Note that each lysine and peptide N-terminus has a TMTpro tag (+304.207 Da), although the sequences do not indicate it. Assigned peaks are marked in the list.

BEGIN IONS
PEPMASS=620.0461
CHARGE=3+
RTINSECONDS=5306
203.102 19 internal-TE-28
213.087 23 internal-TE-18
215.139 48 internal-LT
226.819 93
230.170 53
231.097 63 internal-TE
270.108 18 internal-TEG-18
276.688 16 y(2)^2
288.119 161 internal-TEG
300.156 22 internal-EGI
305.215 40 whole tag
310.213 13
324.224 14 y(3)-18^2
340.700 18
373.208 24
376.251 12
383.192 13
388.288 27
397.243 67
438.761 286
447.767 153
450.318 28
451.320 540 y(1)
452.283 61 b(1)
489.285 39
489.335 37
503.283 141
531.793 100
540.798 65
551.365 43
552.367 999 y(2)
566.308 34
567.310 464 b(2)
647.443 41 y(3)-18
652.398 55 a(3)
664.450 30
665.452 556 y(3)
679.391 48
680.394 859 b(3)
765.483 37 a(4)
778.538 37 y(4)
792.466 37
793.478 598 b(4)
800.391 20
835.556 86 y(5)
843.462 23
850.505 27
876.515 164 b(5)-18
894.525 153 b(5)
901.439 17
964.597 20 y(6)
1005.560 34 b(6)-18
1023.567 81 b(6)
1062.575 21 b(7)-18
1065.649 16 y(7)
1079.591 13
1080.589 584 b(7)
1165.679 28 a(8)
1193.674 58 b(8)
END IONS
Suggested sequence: FDILTEGIITK
Probability: 99%
Runners-up: none close
Modified residues: only the fixed ones
Molecular formula: C74[13C]14H146N14[15N]4O24
Precursor mass error: +3.0 ppm
Explained intensity: 80%
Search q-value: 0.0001
Taxon: Bdellovibrio bacteriovorus
Observed mass: 1857.116 Da
Order taken from the database: none

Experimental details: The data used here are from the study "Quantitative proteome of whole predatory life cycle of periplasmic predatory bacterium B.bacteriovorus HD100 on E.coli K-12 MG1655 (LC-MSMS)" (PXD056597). Taxon: Bdellovibrio bacteriovorus HD100. Peptides were produced with trypsin as the protease. What were the spectra measured on? Orbitrap Fusion Lumos.